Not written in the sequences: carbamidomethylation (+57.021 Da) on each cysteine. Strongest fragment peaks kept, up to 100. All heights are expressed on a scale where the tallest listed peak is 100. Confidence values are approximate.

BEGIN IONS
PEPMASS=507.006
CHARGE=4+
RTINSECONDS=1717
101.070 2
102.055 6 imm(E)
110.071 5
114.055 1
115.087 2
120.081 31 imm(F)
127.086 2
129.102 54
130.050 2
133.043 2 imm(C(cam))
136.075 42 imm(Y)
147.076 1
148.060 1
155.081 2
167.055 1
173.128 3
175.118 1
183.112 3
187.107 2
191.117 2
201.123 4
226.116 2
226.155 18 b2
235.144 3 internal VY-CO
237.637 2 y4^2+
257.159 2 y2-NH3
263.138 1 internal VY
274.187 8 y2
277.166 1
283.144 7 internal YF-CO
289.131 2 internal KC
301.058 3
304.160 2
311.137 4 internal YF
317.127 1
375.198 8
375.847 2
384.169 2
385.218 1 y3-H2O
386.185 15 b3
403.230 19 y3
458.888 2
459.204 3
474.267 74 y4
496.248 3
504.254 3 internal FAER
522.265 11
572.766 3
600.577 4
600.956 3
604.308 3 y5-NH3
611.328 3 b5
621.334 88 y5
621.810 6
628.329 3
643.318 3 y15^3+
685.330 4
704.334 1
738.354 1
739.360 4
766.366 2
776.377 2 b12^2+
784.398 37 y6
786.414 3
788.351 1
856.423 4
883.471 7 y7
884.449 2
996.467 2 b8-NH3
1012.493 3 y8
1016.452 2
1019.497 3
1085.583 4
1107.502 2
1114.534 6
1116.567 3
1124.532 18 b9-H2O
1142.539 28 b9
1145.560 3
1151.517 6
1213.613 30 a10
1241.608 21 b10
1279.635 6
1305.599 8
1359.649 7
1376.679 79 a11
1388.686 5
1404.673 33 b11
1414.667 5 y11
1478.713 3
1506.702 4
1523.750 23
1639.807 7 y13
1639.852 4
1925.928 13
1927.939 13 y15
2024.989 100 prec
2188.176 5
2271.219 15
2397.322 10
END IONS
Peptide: PKCPKCNKEVYFAERV [0.99]
Modified residues: only the fixed ones
Monoisotopic mass: 2023.9972 Da
Explained intensity: 70%
Order taken from the database: P4-K5, C6-K8, R15-V16

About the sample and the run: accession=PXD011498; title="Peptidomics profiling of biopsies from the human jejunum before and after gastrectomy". The sample was obtained from Homo sapiens. Experimental condition: material: jejunum biopsy tissue; extract: peptides, guanidine HCl homogenate, acetonitrile precipitation, HLB solid phase extraction, reduced and alkylated. No protease step here; the peptides were measured undigested. The mass spectrometer was Q Exactive.